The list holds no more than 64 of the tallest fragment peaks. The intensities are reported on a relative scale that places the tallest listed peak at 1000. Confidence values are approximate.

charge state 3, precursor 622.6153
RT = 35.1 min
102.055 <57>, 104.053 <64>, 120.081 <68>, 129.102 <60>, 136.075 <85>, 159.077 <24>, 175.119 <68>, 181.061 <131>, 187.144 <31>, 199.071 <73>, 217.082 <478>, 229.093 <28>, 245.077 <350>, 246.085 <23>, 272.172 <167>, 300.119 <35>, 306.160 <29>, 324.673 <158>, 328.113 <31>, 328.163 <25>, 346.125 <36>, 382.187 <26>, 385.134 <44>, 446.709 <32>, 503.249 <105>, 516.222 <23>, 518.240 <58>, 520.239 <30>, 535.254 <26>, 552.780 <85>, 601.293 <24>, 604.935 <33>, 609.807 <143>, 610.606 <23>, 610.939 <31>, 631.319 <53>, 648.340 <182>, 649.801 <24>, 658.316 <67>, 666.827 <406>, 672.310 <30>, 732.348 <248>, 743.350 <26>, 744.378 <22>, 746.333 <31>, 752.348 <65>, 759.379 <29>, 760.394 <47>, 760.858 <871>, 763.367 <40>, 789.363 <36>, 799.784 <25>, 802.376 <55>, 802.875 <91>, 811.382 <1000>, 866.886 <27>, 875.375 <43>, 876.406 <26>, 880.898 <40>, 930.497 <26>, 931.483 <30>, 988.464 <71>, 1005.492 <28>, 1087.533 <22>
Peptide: DETGMNNVLEDWRMR (confidence 0.99)
Mods: none | Molecular formula: C76H120N24O27S2 | Theoretical neutral mass: 1864.8196 Da | Mass error: +2.4 ppm | Cleavages seen: 12 of 14 | Taxon: Akkermansia muciniphila | Measured neutral mass: 1864.824 Da
Labelled peaks:
811.382 → y13 2+
760.858 → y12 2+
217.082 → a2
666.827 → y10 2+
245.077 → b2
732.348 → y11 2+
648.340 → y4
324.673 → y4 2+
609.807 → y9 2+
503.249 → y7 2+
802.875 → y13-NH3 2+
552.780 → y8 2+
988.464 → y7-NH3
175.119 → y1
658.316 → y10-NH3 2+
752.348 → y12-NH3 2+
104.053 → M immonium
102.055 → E immonium
802.376 → y13-H2O 2+
631.319 → y4-NH3
385.134 → b4-H2O
875.375 → y6-NH3
763.367 → y5
346.125 → b3
446.709 → y6 2+
328.113 → b3-H2O
746.333 → y5-NH3
306.160 → y2
1005.492 → y7
229.093 → NN internal
382.187 → y5 2+
328.163 → NNV internal
159.077 → TG internal
601.293 → y9-NH3 2+
1087.533 → y8-NH3

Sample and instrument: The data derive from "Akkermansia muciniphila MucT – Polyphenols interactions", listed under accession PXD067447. The material is from Akkermansia muciniphila ATCC BAA-835. Recorded for this sample: strain: MucT (ATCC BAA-835); material: cells; medium: basal medium; treatment: vehicle control; time: 21 h. Enzyme used for proteolysis: trypsin. Mass spectrometer: Orbitrap Exploris 480. Fragmentation method: HCD.